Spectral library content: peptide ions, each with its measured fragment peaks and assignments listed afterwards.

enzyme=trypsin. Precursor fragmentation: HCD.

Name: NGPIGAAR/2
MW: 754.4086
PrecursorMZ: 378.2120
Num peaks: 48
126.066 3
127.050 5
127.087 8 GP-CO internal
144.077 9 a2
154.061 2 b2-H2O
155.045 1 b2-NH3
155.082 12 GP internal
158.092 2 y1-NH3
172.072 7 b2
175.119 10 y1
183.149 22 PI-CO internal
186.123 1
200.102 1 GAA internal
207.076 7
210.087 6
211.144 4 PI internal
224.103 15
227.268 2
227.283 3
229.130 4 y2-NH3
235.072 5
240.171 1
246.156 3 y2
250.155 2
251.115 1 b3-H2O
252.098 13 b3-NH3
265.129 3
269.125 6 b3
292.679 21 y6++
293.125 2
295.177 2
312.677 1 y7-NH3++
317.193 5 y3
321.190 2 y7++
335.172 1
336.203 1
337.187 2
357.189 2 y4-NH3
369.207 2 p-H2O++
374.215 100 y4
470.275 1 y5-NH3
487.299 38 y5
497.283 2
538.298 1
567.324 1 y6-NH3
584.351 26 y6
641.371 7 y7
651.357 29
Est. probability: 99%

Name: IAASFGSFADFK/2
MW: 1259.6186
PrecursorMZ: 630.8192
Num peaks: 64
101.071 8
102.055 11
104.053 23
110.071 41
113.071 8
115.087 7 AA-CO internal
120.081 40 F immonium
127.087 8
129.102 26 y1-H2O
130.086 7 y1-NH3
133.032 5
136.076 14
143.082 6 AA internal
147.113 18 y1
150.059 28
155.082 8
157.134 76 a2
159.077 15 AS internal
161.075 6
171.113 7
173.129 30
175.119 5
185.129 100 b2
201.124 7
207.080 17
207.113 16 SF-CO internal
209.104 33
212.103 6 AAS-H2O internal
227.273 13
228.134 6
230.114 6 AAS internal
235.107 9 SF internal
256.166 18 b3
274.119 5
288.135 6
294.181 34 y2
322.188 29
325.188 6 b4-H2O
334.140 9 FAD internal
350.182 7
359.172 5
363.166 6 ASFG internal
379.171 6
393.225 16
409.209 20 y3
473.171 6
478.193 5
480.247 19 y4
577.309 7
579.260 7
625.260 9
627.316 16 y5
650.294 6
705.368 8
714.348 17 y6
736.417 9
753.357 5 y7-H2O
771.368 64 y7
783.330 6
918.436 36 y8
1005.467 37 y9
1058.497 6 y10-H2O
1076.506 50 y10
1147.543 29 y11
Est. probability: 99%

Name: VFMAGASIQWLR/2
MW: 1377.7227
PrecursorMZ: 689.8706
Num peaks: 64
101.071 45 Q immonium
102.055 4
104.053 18 M immonium
110.071 19
120.081 68 F immonium
129.066 6 AG internal
129.102 8
136.076 17
158.092 4 y1-NH3
159.077 14 AS internal
171.113 5
175.090 9 MA-CO internal
175.119 30 y1
187.072 14
197.128 7
200.103 4 AGA internal
200.140 6
201.124 4 SI internal
203.085 10 MA internal
203.117 8
204.097 5
219.149 97 a2
227.276 31
228.135 5
242.150 17 IQ internal
243.134 5
247.144 76 b2
251.121 14 FM-CO internal
260.108 6 MAG internal
279.117 8 FM internal
283.144 5
288.203 6 y2
315.130 16
333.163 5
350.153 4 FMA internal
358.160 4
361.183 5
378.185 8 b3
414.199 5
449.219 4 b4
474.283 11 y3
515.257 4 SIQW internal
602.339 12 y4
607.308 6
715.425 10 y5
735.353 8
736.354 9
802.456 38 y6
850.381 8
851.380 13
873.492 25 y7
875.312 4
913.481 4 y8-NH3
930.515 100 y8
962.463 5
963.466 10
964.466 26
1001.553 92 y9
1061.538 5
1062.526 5
1063.533 14
1132.595 78 y10
1174.552 4
1279.665 6 y11
Est. probability: 99%

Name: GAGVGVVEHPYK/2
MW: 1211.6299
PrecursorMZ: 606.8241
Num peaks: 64
101.071 24 a2
104.053 53
110.071 40 H immonium
120.081 24
129.066 16 b2
129.102 100 y1-H2O
136.076 9 Y immonium
141.066 7
147.113 20 y1
149.074 25
157.098 10
157.134 10
175.119 30
183.113 8
185.129 7
185.165 84
186.088 59 b3
213.160 57
214.119 7 GVG internal
227.276 31
233.128 7
235.120 9
239.151 11
240.135 10
243.080 13
257.161 47 a4
260.107 33
261.124 7
267.110 9
274.187 7
285.156 8 b4
294.181 15
310.176 10 y2
314.170 8
326.244 9
331.144 17
365.219 10
366.177 12 VEH internal
407.229 50 y3
413.251 7
494.271 18
504.296 9
508.290 18
522.267 30
526.280 14 y4-H2O
532.781 7
544.287 17 y4
632.356 18
637.332 16
673.333 16 y5
703.394 22
736.400 24
772.400 39 y6
775.430 11
817.435 58
871.465 15 y7
883.467 36
888.473 71
928.489 85 y8
954.505 77
1001.557 98
1065.538 10
1082.562 8
1084.585 8 y10
Est. probability: 99%